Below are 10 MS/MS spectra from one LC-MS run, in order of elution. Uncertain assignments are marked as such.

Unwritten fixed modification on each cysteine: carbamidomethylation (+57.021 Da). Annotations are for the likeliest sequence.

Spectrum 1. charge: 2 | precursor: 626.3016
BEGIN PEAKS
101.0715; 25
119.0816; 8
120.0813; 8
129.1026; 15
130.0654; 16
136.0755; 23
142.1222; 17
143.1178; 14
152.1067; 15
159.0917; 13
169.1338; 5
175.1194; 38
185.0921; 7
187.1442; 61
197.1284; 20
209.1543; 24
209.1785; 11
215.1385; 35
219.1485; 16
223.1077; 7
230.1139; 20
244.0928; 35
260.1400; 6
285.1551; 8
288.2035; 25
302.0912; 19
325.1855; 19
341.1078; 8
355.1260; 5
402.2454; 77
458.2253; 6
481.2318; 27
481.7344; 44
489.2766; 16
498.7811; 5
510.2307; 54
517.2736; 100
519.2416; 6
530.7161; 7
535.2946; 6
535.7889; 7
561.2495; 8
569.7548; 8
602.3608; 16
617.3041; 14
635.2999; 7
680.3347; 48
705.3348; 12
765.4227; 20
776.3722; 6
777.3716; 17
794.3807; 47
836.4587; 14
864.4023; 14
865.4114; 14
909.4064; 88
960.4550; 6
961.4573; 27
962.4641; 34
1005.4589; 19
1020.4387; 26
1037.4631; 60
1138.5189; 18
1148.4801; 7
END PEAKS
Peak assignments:
- y4, 517.27
- y7, 909.41
- y3, 402.25
- a2, 187.14
- y8, 1037.46
- y8-H2O 2+, 510.23
- y5, 680.33
- y6, 794.38
- y1, 175.12
- b2, 215.14
- int(QD), 244.09
- y8-NH3, 1020.44
- imm Q, 101.07
- y2, 288.20
- imm Y, 136.08
- int(TQ), 230.11
- b2-H2O, 197.13
- b3-H2O, 325.19
- y9, 1138.52
- precursor-H2O 2+, 617.30
- y9 2+, 569.75
- y9-NH3 2+, 561.25
- y8 2+, 519.24
- b4, 458.23
Suggested sequence: LTQDNYN[Deamidated]NLR
How sure: probable
Could also be: LTQDNYNN[Deamidated]LR (outside chance)
The doubt is over which residue is modified.

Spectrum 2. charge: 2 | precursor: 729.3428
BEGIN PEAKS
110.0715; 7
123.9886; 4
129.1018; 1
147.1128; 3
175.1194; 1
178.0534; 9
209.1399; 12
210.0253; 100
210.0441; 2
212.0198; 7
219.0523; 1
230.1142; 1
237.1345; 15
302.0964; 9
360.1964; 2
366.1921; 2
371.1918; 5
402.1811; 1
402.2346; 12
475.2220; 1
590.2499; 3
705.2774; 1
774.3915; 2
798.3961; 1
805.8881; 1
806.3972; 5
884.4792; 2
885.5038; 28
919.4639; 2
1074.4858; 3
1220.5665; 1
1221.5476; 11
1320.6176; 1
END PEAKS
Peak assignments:
- b2, 237.13
- a2, 209.14
- y11, 1221.55
- int(DDA), 302.10
- imm H, 110.07
- y10, 1074.49
- y5, 590.25
- b3-H2O, 366.19
- y3, 360.20
- y6, 705.28
- y12, 1320.62
- y1, 175.12
- y4, 475.22
Suggested sequence: HVFGAQLN[Deamidated]DDANR
How sure: secure
Could also be: none found

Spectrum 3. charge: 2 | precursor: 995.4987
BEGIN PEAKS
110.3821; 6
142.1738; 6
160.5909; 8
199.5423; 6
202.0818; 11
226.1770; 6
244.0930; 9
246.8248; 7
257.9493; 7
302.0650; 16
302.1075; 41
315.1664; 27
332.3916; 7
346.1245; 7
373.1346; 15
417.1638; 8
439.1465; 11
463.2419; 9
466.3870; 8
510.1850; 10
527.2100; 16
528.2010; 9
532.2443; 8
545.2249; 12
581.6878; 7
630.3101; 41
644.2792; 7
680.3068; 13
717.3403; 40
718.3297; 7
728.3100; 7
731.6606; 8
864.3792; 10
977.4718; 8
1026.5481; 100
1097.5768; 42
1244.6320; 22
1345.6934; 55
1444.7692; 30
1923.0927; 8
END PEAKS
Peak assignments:
- y9, 1026.55
- y12, 1345.69
- y10, 1097.58
- y5, 630.31
- y6, 717.34
- y13, 1444.77
- y11, 1244.63
- b5-H2O, 527.21
- b3, 373.13
- b5, 545.22
- b2, 244.09
- b5-NH3, 528.20
- int(DETA), 417.16
- b6, 644.28
- b7-NH3, 728.31
- int(DET), 346.12
Suggested sequence: QDETAVTFAPVISPEQEK isolated at M+1
How sure: secure
Could also be: none found

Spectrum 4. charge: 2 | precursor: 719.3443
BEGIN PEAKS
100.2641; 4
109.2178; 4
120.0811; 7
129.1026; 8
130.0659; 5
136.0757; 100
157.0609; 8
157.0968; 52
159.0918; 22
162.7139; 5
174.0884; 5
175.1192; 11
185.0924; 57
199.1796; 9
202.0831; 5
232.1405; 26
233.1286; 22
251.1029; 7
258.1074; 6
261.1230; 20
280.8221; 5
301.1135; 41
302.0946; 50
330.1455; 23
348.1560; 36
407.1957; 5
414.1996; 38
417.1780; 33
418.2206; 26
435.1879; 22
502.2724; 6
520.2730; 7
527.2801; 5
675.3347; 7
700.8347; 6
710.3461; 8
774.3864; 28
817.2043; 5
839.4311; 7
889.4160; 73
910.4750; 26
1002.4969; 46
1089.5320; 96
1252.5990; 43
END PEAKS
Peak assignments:
- imm Y, 136.08
- y9, 1089.53
- y7, 889.42
- b2, 185.09
- a2, 157.10
- y8, 1002.50
- y10, 1252.60
- b3, 348.16
- b4-H2O, 417.18
- y6, 774.39
- y2, 232.14
- y3, 418.22
- b3-H2O, 330.15
- imm W, 159.09
- b4, 435.19
- int(PY-CO), 233.13
- int(PY), 261.12
- y1, 175.12
- y11 2+, 675.33
- int(YS), 251.10
- a4, 407.20
Suggested sequence: SPYSIDENLWGR isolated at M+1
How sure: secure
Could also be: none found

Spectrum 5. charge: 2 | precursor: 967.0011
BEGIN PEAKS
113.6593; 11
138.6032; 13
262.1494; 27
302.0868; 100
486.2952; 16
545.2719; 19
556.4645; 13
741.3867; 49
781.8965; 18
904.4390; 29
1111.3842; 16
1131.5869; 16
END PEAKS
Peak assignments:
- y7, 741.39
- y8, 904.44
- y2, 262.15
- y5, 545.27
- y10, 1131.59
Suggested sequence: AGLEPLGYQVYPVPADSR isolated at M+1
How sure: probable
Could also be: none found

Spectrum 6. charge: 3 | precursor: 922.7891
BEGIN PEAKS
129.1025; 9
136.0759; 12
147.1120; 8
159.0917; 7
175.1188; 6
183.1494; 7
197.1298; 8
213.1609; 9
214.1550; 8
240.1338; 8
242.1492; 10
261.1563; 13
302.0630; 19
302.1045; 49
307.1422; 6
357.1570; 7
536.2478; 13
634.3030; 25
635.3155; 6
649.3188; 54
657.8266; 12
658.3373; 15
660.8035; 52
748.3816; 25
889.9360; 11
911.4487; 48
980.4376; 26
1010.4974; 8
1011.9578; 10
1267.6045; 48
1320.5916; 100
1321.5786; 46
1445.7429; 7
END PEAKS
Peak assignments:
- y11, 1320.59
- y11 2+, 660.80
- y8, 980.44
- y4, 536.25
- b11-H2O 2+, 657.83
- imm Y, 136.08
- b2, 242.15
- y1-H2O, 129.10
- y1, 147.11
- a2, 214.16
- b12, 1445.74
- imm W, 159.09
- y2, 307.14
Suggested sequence: QLAQCKPIYETLPGWSEDITQCK isolated at M+1
How sure: probable
Could also be: none found

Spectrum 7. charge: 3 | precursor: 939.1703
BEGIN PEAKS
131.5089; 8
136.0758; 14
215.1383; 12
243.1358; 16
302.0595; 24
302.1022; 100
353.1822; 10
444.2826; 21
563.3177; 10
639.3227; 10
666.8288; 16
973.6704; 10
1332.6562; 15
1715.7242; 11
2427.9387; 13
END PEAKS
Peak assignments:
- y4, 444.28
- b2, 243.14
- y12 2+, 666.83
- y12, 1332.66
- imm Y, 136.08
- a2, 215.14
- b5-H2O, 563.32
- b3-H2O, 353.18
Suggested sequence: EIQPLTTKPLVVYPNNGDIYDPISK isolated at M+1
How sure: uncertain
Could also be: none found

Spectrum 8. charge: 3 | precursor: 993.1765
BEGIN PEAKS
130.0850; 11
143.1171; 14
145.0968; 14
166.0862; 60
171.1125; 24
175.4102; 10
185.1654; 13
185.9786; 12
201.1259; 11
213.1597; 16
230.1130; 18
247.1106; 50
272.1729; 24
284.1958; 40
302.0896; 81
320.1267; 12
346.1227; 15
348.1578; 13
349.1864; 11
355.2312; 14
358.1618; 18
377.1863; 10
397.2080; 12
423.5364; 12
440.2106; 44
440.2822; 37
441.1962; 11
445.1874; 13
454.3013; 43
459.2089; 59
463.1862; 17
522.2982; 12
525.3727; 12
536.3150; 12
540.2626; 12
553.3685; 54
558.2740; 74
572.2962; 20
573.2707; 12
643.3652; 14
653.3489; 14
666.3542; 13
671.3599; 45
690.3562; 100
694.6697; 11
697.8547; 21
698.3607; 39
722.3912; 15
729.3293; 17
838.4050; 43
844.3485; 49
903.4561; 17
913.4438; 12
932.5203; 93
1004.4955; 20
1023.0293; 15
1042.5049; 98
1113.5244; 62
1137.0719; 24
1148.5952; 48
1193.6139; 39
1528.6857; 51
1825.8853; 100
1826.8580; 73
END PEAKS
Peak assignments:
- y6, 690.36
- y22 2+, 1193.61
- y2, 272.17
- y21 2+, 1137.07
- b3, 230.11
- y8, 903.46
- y19 2+, 1023.03
- a2, 145.10
- b6-H2O, 573.27
- a4, 349.19
- b4, 377.19
Suggested sequence: TAGFDVIDLEAARENGLTVTNVPAYSPR isolated at M+1
How sure: probable
Could also be: none found

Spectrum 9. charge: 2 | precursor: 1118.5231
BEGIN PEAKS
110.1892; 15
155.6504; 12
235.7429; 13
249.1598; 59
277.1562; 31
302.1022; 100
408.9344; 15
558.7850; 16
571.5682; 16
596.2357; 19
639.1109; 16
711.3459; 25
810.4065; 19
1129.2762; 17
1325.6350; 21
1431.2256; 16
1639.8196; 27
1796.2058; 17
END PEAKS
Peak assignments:
- y14, 1639.82
- y6, 711.35
- y11, 1325.64
- b5, 596.24
- y7, 810.41
Suggested sequence: M[Oxidation]GDYITNVSEWIVYTNTGR isolated at M+1
How sure: uncertain
Could also be: none found

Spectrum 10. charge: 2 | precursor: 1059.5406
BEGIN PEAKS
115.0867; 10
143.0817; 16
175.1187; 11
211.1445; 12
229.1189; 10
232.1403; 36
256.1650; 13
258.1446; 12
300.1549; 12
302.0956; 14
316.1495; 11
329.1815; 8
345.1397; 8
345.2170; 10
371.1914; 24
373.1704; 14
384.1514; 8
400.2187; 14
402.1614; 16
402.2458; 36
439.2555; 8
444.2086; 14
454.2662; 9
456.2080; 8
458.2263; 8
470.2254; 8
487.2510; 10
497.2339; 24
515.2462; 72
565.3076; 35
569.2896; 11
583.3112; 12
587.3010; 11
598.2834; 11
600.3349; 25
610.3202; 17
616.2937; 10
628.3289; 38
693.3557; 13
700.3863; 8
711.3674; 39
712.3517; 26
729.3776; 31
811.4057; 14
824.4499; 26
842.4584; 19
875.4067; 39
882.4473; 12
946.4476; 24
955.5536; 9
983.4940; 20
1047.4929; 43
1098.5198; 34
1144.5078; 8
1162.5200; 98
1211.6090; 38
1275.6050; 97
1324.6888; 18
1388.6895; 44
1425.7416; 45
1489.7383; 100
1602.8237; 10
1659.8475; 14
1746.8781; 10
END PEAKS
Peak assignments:
- y13, 1489.74
- y10, 1162.52
- y11, 1275.61
- b6, 515.25
- y13-CH4SO, 1425.74
- y12, 1388.69
- y9, 1047.49
- y7, 875.41
- b8-H2O, 711.37
- b7, 628.33
- y11-CH4SO, 1211.61
- y2, 232.14
- y4, 402.25
- y5, 565.31
- y10-CH4SO, 1098.52
- b8, 729.38
- b9-H2O, 824.45
- y6, 712.35
- a7, 600.33
- y8, 946.45
- b4, 371.19
- b6-H2O, 497.23
- y9-CH4SO, 983.49
- b9, 842.46
- y12-CH4SO, 1324.69
- b7-H2O, 610.32
- b2, 143.08
- y15, 1659.85
- int(LDSG), 373.17
- y7-CH4SO, 811.41
- b3, 256.17
- int(SGI), 258.14
- y8-CH4SO, 882.45
- int(ALD), 300.15
- y1, 175.12
- int(LDS), 316.15
- a6, 487.25
- y14, 1602.82
- int(LD), 229.12
- a2, 115.09
- y16, 1746.88
- b10, 955.55
- y10-H2O, 1144.51
- b5, 458.23
Suggested sequence: AALDSGITLLDTAYM[Oxidation]YGLGR isolated at M+1
How sure: probable
Could also be: none found

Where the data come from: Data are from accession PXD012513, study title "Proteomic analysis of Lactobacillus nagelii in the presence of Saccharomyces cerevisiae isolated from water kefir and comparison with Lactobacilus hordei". Label-free proteomics of water kefir lactic acid bacteria (Lactobacillus nagelii and Lactobacillus hordei) grown alone or in co-culture with Saccharomyces cerevisiae, to predict metabolic exchange between bacteria and yeast. Cultures were grown in water kefir medium for 10 h in triplicate; this dataset holds a single-culture L. hordei run. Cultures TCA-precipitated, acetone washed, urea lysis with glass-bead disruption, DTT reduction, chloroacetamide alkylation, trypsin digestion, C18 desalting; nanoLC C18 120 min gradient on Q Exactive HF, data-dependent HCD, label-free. Digestion protease: trypsin. Spectra were recorded on Q Exactive HF using HCD fragmentation.